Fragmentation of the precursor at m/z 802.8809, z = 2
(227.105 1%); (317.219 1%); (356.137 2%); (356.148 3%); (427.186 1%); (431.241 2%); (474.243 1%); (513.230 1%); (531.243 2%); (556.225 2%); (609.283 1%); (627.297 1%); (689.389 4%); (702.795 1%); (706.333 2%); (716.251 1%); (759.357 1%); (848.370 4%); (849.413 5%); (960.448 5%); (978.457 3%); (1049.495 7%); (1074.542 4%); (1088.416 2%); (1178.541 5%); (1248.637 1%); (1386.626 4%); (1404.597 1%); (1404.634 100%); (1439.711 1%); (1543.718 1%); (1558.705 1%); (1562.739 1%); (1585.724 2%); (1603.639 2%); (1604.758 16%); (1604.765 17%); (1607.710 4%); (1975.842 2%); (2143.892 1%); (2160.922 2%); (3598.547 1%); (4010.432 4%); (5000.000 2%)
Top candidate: SLPEEAEC[Carbamidomethyl]GSIDGIK
Estimated probability: 99%
Close rivals: none found
Calculated monoisotopic mass: 1603.7400 Da | Precursor mass error: +4.5 ppm | Intensity explained: 71% | Cleavages seen: 8 of 14
Peak identities: int(PE) 227.105, y3 317.219, int(PEE) 356.148, int(PEEA) 427.186, int(PEEAE) 556.225, b6-H2O 609.283, b6 627.297, y7 689.389, y14++ 759.357, y8 849.413, y9-H2O 960.448, y9 978.457, y10 1049.495, y11 1178.541, y13-H2O 1386.626, y13 1404.634, precursor 1604.758

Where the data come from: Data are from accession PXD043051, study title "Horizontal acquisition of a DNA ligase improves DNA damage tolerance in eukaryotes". This one is from Adineta vaga. Sample conditions: material: whole animal soluble protein extract. The proteins underwent trypsin digestion. Measurements were performed with timsTOF Pro as the instrument.